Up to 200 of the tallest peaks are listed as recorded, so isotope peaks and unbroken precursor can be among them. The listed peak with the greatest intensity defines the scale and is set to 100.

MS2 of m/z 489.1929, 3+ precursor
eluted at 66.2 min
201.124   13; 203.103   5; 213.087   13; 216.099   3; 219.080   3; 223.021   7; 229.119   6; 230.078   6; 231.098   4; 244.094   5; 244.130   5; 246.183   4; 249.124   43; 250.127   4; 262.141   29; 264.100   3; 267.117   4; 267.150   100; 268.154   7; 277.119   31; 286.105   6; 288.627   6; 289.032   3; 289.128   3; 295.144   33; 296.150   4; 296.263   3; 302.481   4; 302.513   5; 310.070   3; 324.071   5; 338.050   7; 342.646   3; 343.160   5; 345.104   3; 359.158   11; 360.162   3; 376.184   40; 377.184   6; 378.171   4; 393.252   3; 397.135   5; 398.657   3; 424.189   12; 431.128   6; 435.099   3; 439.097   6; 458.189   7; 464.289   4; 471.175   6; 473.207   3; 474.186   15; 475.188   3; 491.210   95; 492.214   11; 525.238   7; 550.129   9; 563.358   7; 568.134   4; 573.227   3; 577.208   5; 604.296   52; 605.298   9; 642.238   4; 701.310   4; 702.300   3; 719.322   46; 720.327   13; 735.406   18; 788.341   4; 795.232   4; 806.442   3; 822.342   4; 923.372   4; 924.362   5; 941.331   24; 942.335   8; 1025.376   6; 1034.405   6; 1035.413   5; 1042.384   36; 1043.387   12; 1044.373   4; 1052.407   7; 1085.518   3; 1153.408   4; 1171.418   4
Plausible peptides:
- FFETC(cys)DLDNDK, good
Formula: C61H88N14O24S2 | Theoretical neutral mass: 1464.5537 Da | Precursor mass error: +2.1 ppm | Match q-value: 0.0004 | Protein match: SPARC (SPARC, P09486) | Protein's organism: Homo sapiens | Measured neutral mass: 1464.557 Da
Matched peaks:
DL-28 internal	201.124
ET-28 internal	203.103
ET-18 internal	213.087
DL internal	229.119
DN internal	230.078
ET internal	231.098
y2-18	244.130
FE-28 internal	249.124
FE-28 internal isotope	250.127
y2	262.141
a2	267.150
a2 isotope	268.154
FE internal	277.119
b2	295.144
b2 isotope	296.150
TC(cys) internal	324.071
C(cys)D internal	338.050
LDN internal	343.160
DND internal	345.104
y3-17	359.158
y3-17 isotope	360.162
y3	376.184
y3 isotope	377.184
b3	424.189
TC(cys)D internal	439.097
DLDN internal	458.189
y7(2+)	471.175
y4-17	474.186
y4-17 isotope	475.188
y4	491.210
y4 isotope	492.214
b4	525.238
y9-18(2+)	577.208
y5	604.296
y5 isotope	605.298
y6-18	701.310
y6-17	702.300
y6	719.322
y6 isotope	720.327
y7	941.331
y7 isotope	942.335
y8	1042.384
y8 isotope	1043.387
y9-18	1153.408
y9	1171.418

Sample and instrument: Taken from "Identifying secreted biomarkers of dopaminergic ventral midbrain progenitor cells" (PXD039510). This one is from Homo sapiens. Recorded for this sample: method: label-free LC-MS/MS, Q Exactive HF-X. Enzymatic digestion was performed using trypsin. Fragmentation mode: HCD.